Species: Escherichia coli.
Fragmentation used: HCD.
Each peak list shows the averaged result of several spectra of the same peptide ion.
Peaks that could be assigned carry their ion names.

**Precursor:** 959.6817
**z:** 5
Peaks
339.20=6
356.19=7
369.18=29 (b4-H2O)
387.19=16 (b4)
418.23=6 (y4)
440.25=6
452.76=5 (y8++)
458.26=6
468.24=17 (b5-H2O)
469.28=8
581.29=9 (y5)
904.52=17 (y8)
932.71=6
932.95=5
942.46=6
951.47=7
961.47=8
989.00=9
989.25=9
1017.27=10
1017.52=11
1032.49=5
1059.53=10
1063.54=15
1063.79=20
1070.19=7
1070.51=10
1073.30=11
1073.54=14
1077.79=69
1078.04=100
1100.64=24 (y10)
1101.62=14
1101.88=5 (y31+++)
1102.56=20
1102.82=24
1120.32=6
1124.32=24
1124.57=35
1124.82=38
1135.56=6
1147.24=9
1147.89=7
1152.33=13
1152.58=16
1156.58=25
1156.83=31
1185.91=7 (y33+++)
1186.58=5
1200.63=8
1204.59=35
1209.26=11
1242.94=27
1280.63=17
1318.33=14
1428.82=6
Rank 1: AVESVGGQLLITADHGN[Deamidated]AEQMRDPATGQAHTAHTN[Deamidated]LPVPLIYVGDK
Confidence in the match: 0.50
Next best: AVESVGGQ[Deamidated]LLITADHGN[Deamidated]AEQMRDPATGQAHTAHTNLPVPLIYVGDK (confidence 0.05); another sequence or form (confidence 0.45)
The fragments leave the site open.